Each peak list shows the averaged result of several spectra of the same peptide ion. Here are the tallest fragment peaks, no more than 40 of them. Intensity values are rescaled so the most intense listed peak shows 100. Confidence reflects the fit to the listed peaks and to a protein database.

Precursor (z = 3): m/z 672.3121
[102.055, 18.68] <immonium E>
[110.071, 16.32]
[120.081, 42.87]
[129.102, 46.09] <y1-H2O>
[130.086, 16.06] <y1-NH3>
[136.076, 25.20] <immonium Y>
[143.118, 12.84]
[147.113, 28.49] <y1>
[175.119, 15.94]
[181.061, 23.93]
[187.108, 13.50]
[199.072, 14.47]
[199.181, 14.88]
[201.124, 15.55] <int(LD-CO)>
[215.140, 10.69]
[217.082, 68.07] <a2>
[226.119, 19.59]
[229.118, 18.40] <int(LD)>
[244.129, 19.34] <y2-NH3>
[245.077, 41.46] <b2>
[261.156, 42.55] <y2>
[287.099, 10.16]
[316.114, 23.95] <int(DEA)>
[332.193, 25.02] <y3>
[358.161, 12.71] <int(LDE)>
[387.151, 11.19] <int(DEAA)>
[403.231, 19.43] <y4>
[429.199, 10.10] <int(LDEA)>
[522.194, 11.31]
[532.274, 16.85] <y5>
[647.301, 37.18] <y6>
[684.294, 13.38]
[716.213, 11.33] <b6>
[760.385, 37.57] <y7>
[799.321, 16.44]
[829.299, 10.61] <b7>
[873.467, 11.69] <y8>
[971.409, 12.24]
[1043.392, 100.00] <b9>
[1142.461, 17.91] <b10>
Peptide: DEDGNYLVDVILDEAANK, carrying a sodium ion in place of a proton (+21.982 Da) at an undetermined site
Confidence: high
Next best: -
Protein: 6-phosphogluconate dehydrogenase, decarboxylating (gnd, P00350) | Position in protein: 243-260

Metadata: The sample was sourced from Escherichia coli. Precursors were fragmented using HCD.